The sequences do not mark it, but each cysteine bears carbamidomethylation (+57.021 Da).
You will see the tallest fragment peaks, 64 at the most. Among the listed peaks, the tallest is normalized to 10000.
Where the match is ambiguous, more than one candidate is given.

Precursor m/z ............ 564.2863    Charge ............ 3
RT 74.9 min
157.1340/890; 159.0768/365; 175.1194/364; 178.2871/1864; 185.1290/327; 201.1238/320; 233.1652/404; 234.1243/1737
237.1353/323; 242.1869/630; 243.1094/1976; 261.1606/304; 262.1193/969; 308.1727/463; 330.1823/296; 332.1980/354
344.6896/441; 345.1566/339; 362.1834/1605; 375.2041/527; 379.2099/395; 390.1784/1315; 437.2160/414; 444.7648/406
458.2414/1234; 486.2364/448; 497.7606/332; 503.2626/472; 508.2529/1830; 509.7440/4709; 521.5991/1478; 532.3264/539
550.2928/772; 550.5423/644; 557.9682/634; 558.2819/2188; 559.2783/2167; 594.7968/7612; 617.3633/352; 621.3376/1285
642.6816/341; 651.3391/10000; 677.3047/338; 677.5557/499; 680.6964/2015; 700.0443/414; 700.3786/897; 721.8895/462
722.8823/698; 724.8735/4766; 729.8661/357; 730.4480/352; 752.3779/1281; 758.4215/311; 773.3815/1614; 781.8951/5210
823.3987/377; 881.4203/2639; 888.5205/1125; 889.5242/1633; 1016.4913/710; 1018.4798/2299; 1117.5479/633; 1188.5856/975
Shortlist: no confident match

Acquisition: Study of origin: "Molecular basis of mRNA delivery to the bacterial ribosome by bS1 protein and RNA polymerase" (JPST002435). Sample source (organism): Escherichia coli. Recorded for this sample: fraction: peptide SEC fraction 9. Proteolysis was carried out with trypsin. The measurements used Orbitrap Fusion Lumos as the mass spectrometer and HCD for fragmentation.